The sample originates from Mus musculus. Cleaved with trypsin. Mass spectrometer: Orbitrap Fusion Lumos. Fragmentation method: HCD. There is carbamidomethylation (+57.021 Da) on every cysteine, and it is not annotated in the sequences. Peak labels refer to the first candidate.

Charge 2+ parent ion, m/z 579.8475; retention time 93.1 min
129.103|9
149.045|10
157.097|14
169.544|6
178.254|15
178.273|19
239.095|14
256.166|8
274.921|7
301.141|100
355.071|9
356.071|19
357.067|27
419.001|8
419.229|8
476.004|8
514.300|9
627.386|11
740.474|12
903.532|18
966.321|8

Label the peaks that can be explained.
{"y7+": 903.532, "b1+": 157.097, "y6+": 740.474, "y5+": 627.386, "a1+": 129.103, "y4+": 514.300, "b3+": 419.229, "b2+": 256.166}

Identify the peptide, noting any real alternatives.
#1 (carb)-LVYILPLER [0.90]

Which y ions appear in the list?
y4, y5, y6 and y7.

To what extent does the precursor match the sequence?
The calculated value is m/z 579.8477, and the resulting error is -0.3 ppm.